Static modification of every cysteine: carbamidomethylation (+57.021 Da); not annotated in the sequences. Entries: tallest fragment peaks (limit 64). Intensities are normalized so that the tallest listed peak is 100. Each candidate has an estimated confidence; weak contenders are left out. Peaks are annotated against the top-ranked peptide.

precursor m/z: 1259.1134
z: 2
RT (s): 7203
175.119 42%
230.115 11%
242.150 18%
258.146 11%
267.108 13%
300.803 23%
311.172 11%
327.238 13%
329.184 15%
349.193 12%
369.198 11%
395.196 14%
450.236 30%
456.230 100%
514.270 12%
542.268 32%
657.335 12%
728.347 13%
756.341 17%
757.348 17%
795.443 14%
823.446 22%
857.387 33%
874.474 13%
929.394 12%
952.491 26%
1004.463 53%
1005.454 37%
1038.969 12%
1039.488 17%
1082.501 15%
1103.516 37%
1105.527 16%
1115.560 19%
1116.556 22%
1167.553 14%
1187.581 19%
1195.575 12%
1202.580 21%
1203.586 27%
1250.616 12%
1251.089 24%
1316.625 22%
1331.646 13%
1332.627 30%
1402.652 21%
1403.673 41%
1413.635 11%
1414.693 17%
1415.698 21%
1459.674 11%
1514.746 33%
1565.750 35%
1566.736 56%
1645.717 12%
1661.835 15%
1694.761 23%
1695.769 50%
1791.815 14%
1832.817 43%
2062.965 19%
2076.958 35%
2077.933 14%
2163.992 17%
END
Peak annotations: 175.119: y1+ | 369.198: y3+ | 456.230: y4+ | 756.341: y7+ | 857.387: y8+ | 1004.463: y9+ | 1103.516: y10+ | 1202.580: y11+ | 1331.646: y12+ | 1402.652: y13+ | 1565.750: y14+ | 1694.761: y15+ | 242.150: b3+ | 823.446: b8+ | 952.491: b9+ | 1115.560: b10+ | 1414.693: b13+ | 1250.616: p-NH3++ | 258.146: internal GIS | 1116.556: b10+ 13C | 1203.586: y11+ 13C | 1415.698: b13+ 13C
Shortlist:
#1 ALGISPFHEYAEVVFTANDSGHR, strong
Elemental formula: C113H165N31O35 | Precursor error: +1.5 ppm | Explained intensity: 41% | Source protein: Transthyretin (Ttr, P02767) | Species: Rattus norvegicus | Measured neutral mass: 2516.212 Da | Order taken from the database: A1-G3, I4-H8, A17-D19, G21-H22

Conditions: The sample material stems from Rattus norvegicus. Recorded for this sample: strain: Sprague-Dawley; material: liver; treatment: disulfiram; dose: 100 mg/kg body weight; medium: standard diet; time: 12 weeks. The peptides result from digestion with trypsin. Fragmentation was carried out by HCD, with Q Exactive as the instrument.